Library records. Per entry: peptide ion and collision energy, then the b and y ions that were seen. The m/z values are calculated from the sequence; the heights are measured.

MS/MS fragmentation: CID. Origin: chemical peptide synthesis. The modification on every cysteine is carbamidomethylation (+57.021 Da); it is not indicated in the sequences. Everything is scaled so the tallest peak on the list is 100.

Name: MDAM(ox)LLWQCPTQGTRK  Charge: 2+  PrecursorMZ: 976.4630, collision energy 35
m/z: 461.283 | I: 9 (y4)
m/z: 578.231 | I: 9 (b5)
m/z: 589.342 | I: 5 (y5)
m/z: 691.315 | I: 18 (b6)
m/z: 787.442 | I: 41 (y7)
m/z: 817.911 | I: 9 (y13 2+)
m/z: 853.429 | I: 100 (y14 2+)
m/z: 877.395 | I: 14 (b7)
m/z: 903.410 | I: 14 (b15 2+)
m/z: 947.473 | I: 55 (y8)
m/z: 1005.453 | I: 5 (b8)
m/z: 1075.531 | I: 32 (y9)
m/z: 1165.484 | I: 9 (b9)
m/z: 1261.611 | I: 73 (y10)
m/z: 1262.537 | I: 45 (b10)
m/z: 1374.695 | I: 9 (y11)
m/z: 1491.643 | I: 5 (b12)

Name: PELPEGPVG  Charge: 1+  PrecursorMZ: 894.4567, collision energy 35
m/z: 272.160 | I: 1 (y3)
m/z: 329.182 | I: 6 (y4)
m/z: 340.187 | I: 5 (b3)
m/z: 555.277 | I: 100 (y6)
m/z: 566.282 | I: 15 (b5)
m/z: 623.304 | I: 17 (b6)
m/z: 668.361 | I: 29 (y7)
m/z: 720.356 | I: 2 (b7)
m/z: 819.425 | I: 33 (b8)

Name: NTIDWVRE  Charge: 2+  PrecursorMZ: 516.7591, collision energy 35
m/z: 216.098 | I: 32 (b2)
m/z: 304.162 | I: 24 (y2)
m/z: 329.182 | I: 24 (b3)
m/z: 352.672 | I: 1 (y5 2+)
m/z: 403.230 | I: 19 (y3)
m/z: 409.214 | I: 7 (y6 2+)
m/z: 443.233 | I: 23 (b7 2+)
m/z: 444.209 | I: 13 (b4)
m/z: 459.738 | I: 7 (y7 2+)
m/z: 589.309 | I: 19 (y4)
m/z: 630.288 | I: 7 (b5)
m/z: 704.336 | I: 100 (y5)
m/z: 729.357 | I: 12 (b6)
m/z: 817.420 | I: 72 (y6)
m/z: 885.458 | I: 13 (b7)
m/z: 918.468 | I: 1 (y7)

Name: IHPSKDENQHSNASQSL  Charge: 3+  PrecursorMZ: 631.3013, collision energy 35
m/z: 219.134 | I: 2 (y2)
m/z: 251.150 | I: 14 (b2)
m/z: 593.784 | I: 4 (b10 2+)
m/z: 619.305 | I: 4 (y6)
m/z: 694.321 | I: 1 (b12 2+)
m/z: 729.840 | I: 3 (b13 2+)
m/z: 773.356 | I: 3 (b14 2+)
m/z: 821.377 | I: 100 (y15 2+)
m/z: 837.385 | I: 26 (b15 2+)
m/z: 880.901 | I: 8 (b16 2+)
m/z: 889.906 | I: 2 (y16 2+)

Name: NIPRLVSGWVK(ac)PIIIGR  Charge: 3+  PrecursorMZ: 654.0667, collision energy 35
m/z: 228.134 | I: 4 (b2)
m/z: 229.658 | I: 2 (y4 2+)
m/z: 232.140 | I: 3 (y2)
m/z: 286.200 | I: 4 (y5 2+)
m/z: 297.690 | I: 1 (b5 2+)
m/z: 334.726 | I: 17 (y6 2+)
m/z: 345.224 | I: 9 (y3)
m/z: 419.779 | I: 28 (y7 2+)
m/z: 458.309 | I: 11 (y4)
m/z: 469.313 | I: 14 (y8 2+)
m/z: 481.288 | I: 8 (b4)
m/z: 512.290 | I: 15 (b9 2+)
m/z: 561.825 | I: 38 (b10 2+)
m/z: 571.393 | I: 7 (y5)
m/z: 590.864 | I: 10 (y10 2+)
m/z: 594.372 | I: 2 (b5)
m/z: 634.380 | I: 16 (y11 2+)
m/z: 646.877 | I: 41 (b11 2+)
m/z: 668.445 | I: 100 (y6)
m/z: 693.441 | I: 16 (b6)
m/z: 740.456 | I: 6 (y13 2+)
m/z: 751.946 | I: 9 (b13 2+)
m/z: 780.473 | I: 6 (b7)
m/z: 808.488 | I: 13 (b14 2+)
m/z: 837.494 | I: 3 (b8)
m/z: 838.551 | I: 26 (y7)
m/z: 865.030 | I: 22 (b15 2+)
m/z: 867.033 | I: 63 (y15 2+)
m/z: 923.575 | I: 6 (y16 2+)
m/z: 937.619 | I: 10 (y8)
m/z: 1023.573 | I: 14 (b9)
m/z: 1122.642 | I: 11 (b10)
m/z: 1123.699 | I: 5 (y9)
m/z: 1292.747 | I: 4 (b11)

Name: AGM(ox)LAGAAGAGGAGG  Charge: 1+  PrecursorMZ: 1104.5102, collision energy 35
m/z: 389.185 | I: 1 (b4)
m/z: 446.199 | I: 1 (y7)
m/z: 517.237 | I: 13 (y8)
m/z: 588.281 | I: 11 (b7)
m/z: 645.295 | I: 24 (y10)
m/z: 659.318 | I: 24 (b8)
m/z: 716.340 | I: 21 (b9)
m/z: 787.377 | I: 36 (b10)
m/z: 829.416 | I: 6 (y12)
m/z: 844.398 | I: 18 (b11)
m/z: 901.420 | I: 25 (b12)
m/z: 972.457 | I: 100 (b13)
m/z: 976.452 | I: 3 (y13)
m/z: 1029.478 | I: 34 (b14)
m/z: 1033.473 | I: 2 (y14)

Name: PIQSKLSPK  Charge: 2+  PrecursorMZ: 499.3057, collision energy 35
m/z: 147.113 | I: 1 (y1)
m/z: 211.144 | I: 20 (b2)
m/z: 244.166 | I: 12 (y2)
m/z: 330.208 | I: 1 (y6 2+)
m/z: 331.198 | I: 18 (y3)
m/z: 339.203 | I: 18 (b3)
m/z: 394.237 | I: 13 (y7 2+)
m/z: 426.235 | I: 13 (b4)
m/z: 444.282 | I: 11 (y4)
m/z: 450.779 | I: 25 (y8 2+)
m/z: 554.330 | I: 10 (b5)
m/z: 572.377 | I: 5 (y5)
m/z: 659.409 | I: 37 (y6)
m/z: 667.414 | I: 13 (b6)
m/z: 754.446 | I: 21 (b7)
m/z: 787.467 | I: 100 (y7)
m/z: 851.499 | I: 4 (b8)
m/z: 900.551 | I: 6 (y8)

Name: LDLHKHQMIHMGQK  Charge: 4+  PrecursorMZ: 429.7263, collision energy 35
m/z: 147.113 | I: 3 (y1)
m/z: 200.769 | I: 7 (y5 3+)
m/z: 229.118 | I: 10 (b2)
m/z: 232.120 | I: 4 (y4 2+)
m/z: 240.134 | I: 2 (b4 2+)
m/z: 248.810 | I: 12 (b6 3+)
m/z: 282.144 | I: 3 (y7 3+)
m/z: 300.650 | I: 3 (y5 2+)
m/z: 304.182 | I: 1 (b5 2+)
m/z: 332.193 | I: 8 (y3)
m/z: 335.176 | I: 2 (b8 3+)
m/z: 342.202 | I: 5 (b3)
m/z: 357.192 | I: 3 (y6 2+)
m/z: 370.516 | I: 19 (y9 3+)
m/z: 372.711 | I: 24 (b6 2+)
m/z: 413.215 | I: 11 (y10 3+)
m/z: 418.557 | I: 27 (b10 3+)
m/z: 436.741 | I: 2 (b7 2+)
m/z: 458.901 | I: 14 (y11 3+)
m/z: 462.237 | I: 2 (b11 3+)
m/z: 463.233 | I: 14 (y4)
m/z: 479.261 | I: 7 (b4)
m/z: 481.245 | I: 2 (b12 3+)
m/z: 486.741 | I: 5 (y8 2+)
m/z: 496.596 | I: 68 (y12 3+)
m/z: 502.261 | I: 3 (b8 2+)
m/z: 523.931 | I: 15 (b13 3+)
m/z: 534.938 | I: 100 (y13 3+)
m/z: 555.271 | I: 16 (y9 2+)
m/z: 558.803 | I: 3 (b9 2+)
m/z: 600.292 | I: 5 (y5)
m/z: 607.356 | I: 4 (b5)
m/z: 619.318 | I: 8 (y10 2+)
m/z: 627.332 | I: 15 (b10 2+)
m/z: 687.848 | I: 5 (y11 2+)
m/z: 713.376 | I: 3 (y6)
m/z: 721.363 | I: 3 (b12 2+)
m/z: 844.417 | I: 1 (y7)

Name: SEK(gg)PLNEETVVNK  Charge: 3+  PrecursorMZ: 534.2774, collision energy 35
m/z: 217.082 | I: 18 (b2)
m/z: 261.156 | I: 12 (y2)
m/z: 280.674 | I: 3 (y5 2+)
m/z: 335.182 | I: 5 (b5 2+)
m/z: 345.195 | I: 3 (y6 2+)
m/z: 360.224 | I: 31 (y3)
m/z: 392.203 | I: 22 (b6 2+)
m/z: 409.716 | I: 10 (y7 2+)
m/z: 456.725 | I: 39 (b7 2+)
m/z: 459.293 | I: 74 (y4)
m/z: 466.738 | I: 13 (y8 2+)
m/z: 521.246 | I: 33 (b8 2+)
m/z: 556.273 | I: 3 (b4)
m/z: 560.340 | I: 60 (y5)
m/z: 571.806 | I: 60 (y10 2+)
m/z: 621.304 | I: 10 (b10 2+)
m/z: 669.357 | I: 20 (b5)
m/z: 670.838 | I: 15 (b11 2+)
m/z: 689.383 | I: 35 (y6)
m/z: 692.875 | I: 100 (y11 2+)
m/z: 727.860 | I: 14 (b12 2+)
m/z: 757.396 | I: 3 (y12 2+)
m/z: 783.400 | I: 11 (b6)
m/z: 818.425 | I: 22 (y7)
m/z: 912.442 | I: 4 (b7)
m/z: 932.468 | I: 3 (y8)
m/z: 1041.485 | I: 1 (b8)

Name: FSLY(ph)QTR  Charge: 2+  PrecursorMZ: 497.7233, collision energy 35
m/z: 175.119 | I: 4 (y1)
m/z: 235.108 | I: 26 (b2)
m/z: 276.167 | I: 10 (y2)
m/z: 348.192 | I: 1 (b3)
m/z: 380.673 | I: 100 (y5 2+)
m/z: 404.225 | I: 19 (y3)
m/z: 424.189 | I: 39 (y6 2+)
m/z: 591.221 | I: 9 (b4)
m/z: 647.255 | I: 75 (y4)
m/z: 719.280 | I: 3 (b5)
m/z: 760.339 | I: 92 (y5)
m/z: 820.328 | I: 2 (b6)
m/z: 847.371 | I: 28 (y6)

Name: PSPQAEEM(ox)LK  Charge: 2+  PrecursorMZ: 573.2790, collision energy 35
m/z: 185.092 | I: 2 (b2)
m/z: 481.241 | I: 100 (b5)
m/z: 524.753 | I: 4 (y9 2+)
m/z: 536.275 | I: 2 (y4)
m/z: 610.283 | I: 1 (b6)
m/z: 665.317 | I: 2 (y5)
m/z: 736.355 | I: 6 (y6)
m/z: 864.413 | I: 1 (y7)
m/z: 961.466 | I: 12 (y8)
m/z: 1048.498 | I: 1 (y9)

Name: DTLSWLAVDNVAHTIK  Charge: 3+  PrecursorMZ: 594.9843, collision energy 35
m/z: 217.082 | I: 6 (b2)
m/z: 330.166 | I: 1 (b3)
m/z: 417.198 | I: 2 (b4)
m/z: 498.777 | I: 3 (y9 2+)
m/z: 534.296 | I: 4 (y10 2+)
m/z: 569.341 | I: 2 (y5)
m/z: 683.878 | I: 25 (y12 2+)
m/z: 727.394 | I: 95 (y13 2+)
m/z: 782.452 | I: 2 (y7)
m/z: 783.936 | I: 100 (y14 2+)
m/z: 787.398 | I: 4 (b7)

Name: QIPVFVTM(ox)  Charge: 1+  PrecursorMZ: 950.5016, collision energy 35
m/z: 366.169 | I: 2 (y3)
m/z: 513.238 | I: 12 (y4)
m/z: 585.340 | I: 6 (b5)
m/z: 684.408 | I: 29 (b6)
m/z: 709.359 | I: 100 (y6)
m/z: 785.456 | I: 12 (b7)